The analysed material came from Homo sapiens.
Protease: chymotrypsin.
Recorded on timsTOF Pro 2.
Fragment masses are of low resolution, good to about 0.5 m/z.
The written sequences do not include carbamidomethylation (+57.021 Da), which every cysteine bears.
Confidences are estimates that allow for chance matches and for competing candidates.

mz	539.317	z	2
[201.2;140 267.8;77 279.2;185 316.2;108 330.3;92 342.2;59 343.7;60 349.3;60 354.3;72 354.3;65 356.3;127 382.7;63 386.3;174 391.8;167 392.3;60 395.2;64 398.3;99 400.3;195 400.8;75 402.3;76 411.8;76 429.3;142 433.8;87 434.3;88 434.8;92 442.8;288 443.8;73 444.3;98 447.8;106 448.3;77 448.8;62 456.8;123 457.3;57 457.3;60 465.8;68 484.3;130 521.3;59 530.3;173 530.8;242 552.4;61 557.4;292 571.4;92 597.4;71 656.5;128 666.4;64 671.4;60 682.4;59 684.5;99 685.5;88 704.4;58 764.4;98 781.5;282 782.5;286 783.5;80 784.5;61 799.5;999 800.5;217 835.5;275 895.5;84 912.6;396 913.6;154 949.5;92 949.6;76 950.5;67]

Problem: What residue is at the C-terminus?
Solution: Phenylalanine, symbol F.

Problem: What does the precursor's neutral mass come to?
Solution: A neutral mass of 1076.619 Da follows from (m/z − 1.00728) × 2.

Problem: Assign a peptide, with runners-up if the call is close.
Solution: KNLKSLDLF
Match confidence: 99%

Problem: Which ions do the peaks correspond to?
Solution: 799.5 is b7+, 912.6 is b8+, 782.5 is b7-NH3+, 781.5 is b7-H2O+, 835.5 is y7+, 800.5 is b7+ isotope, 400.3 is b7++, 279.2 is y2+, 530.3 is precursor-H2O++, 913.6 is b8+ isotope, 484.3 is b4+, 656.5 is a6+, 356.3 is b3+, 456.8 is b8++, 684.5 is b6+, 571.4 is b5+, 949.5 is y8+, 895.5 is b8-NH3+, 783.5 is b7-NH3+ isotope, 666.4 is b6-H2O+, 704.4 is y6-H2O+

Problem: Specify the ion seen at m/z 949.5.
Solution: m/z 949.5 is due to y8+, that is, the last 8 residues (NLKSLDLF), charge 1+.

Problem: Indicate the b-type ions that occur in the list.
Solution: b3, b4, b5, b6, b7 and b8.

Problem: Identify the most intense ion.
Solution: m/z 799.5 corresponds to b7+, i.e. the first 7 residues (KNLKSLD), charge 1+.